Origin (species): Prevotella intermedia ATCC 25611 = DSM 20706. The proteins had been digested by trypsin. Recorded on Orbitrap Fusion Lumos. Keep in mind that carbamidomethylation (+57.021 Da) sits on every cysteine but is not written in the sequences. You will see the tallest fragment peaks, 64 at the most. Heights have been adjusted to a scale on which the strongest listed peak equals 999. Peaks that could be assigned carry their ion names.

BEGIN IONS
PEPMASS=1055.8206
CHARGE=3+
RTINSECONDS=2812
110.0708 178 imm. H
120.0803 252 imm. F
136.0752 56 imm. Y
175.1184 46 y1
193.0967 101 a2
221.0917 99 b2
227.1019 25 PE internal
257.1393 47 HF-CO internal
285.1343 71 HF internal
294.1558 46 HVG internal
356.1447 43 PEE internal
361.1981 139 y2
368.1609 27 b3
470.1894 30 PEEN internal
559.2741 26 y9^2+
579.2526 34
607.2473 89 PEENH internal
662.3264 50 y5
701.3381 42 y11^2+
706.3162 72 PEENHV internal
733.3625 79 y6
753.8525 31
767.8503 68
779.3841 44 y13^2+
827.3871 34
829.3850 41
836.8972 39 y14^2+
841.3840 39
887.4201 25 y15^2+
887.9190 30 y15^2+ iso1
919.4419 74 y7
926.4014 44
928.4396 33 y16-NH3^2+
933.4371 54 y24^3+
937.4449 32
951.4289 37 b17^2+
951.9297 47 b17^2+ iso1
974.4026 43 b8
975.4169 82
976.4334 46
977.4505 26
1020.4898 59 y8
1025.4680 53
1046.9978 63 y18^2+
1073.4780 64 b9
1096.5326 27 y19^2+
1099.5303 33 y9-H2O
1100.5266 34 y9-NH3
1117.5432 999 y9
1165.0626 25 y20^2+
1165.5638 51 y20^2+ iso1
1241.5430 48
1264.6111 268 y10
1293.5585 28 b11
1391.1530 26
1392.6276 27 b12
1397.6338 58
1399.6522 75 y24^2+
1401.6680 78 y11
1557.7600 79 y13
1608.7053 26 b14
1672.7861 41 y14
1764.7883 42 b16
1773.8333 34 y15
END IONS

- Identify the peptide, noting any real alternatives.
  GYFPEENHVGYVTN(deam)GVHFPTWAATEWR
How sure: 99%
Alternatives: none